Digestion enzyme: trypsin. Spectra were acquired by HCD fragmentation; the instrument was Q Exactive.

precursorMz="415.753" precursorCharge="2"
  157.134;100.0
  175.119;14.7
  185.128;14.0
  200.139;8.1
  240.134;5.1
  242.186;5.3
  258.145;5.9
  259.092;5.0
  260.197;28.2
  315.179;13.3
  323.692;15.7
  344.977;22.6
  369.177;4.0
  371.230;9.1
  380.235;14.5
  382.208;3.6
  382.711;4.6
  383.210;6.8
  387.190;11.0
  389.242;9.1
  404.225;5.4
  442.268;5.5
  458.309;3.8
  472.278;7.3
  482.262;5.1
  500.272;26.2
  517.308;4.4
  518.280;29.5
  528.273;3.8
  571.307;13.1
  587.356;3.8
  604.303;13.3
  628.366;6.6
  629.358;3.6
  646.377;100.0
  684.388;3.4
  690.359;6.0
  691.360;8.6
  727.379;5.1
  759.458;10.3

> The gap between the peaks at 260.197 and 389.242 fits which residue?
That is a gap of 129.045, so it matches glutamate (E) (residue mass 129.043).

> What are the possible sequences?
AIKEEIK
Match probability: 98%

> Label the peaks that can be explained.
mz,ion
157.134,a2
185.128,b2
240.134,int(KE-H2O)
242.186,y2-H2O
258.145,int(KE)
259.092,int(EE)
260.197,y2
315.179,y5-NH3(2+)
323.692,y5(2+)
369.177,int(KEE-H2O)
371.230,y3-H2O
380.235,y6(2+)
387.190,int(KEE)
389.242,y3
442.268,b4
500.272,y4-H2O
518.280,y4
571.307,b5
628.366,y5-H2O
629.358,y5-NH3
646.377,y5
684.388,b6
759.458,y6

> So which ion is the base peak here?
The identity of the m/z 646.377 peak is y5: the last 5 residues (KEEIK), charge 1+.

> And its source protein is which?
5-methyltetrahydropteroyltriglutamate--homocysteine S-methyltransferase (LOC104249971, A0A1U7YNZ6, Nicotiana sylvestris), residues 466 to 472; the same sequence is also encoded elsewhere (other genes: 8).

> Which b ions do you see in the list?
b2, b4, b5 and b6.

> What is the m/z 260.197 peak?
m/z 260.197, ion y2, the last 2 residues (IK), charge 1+.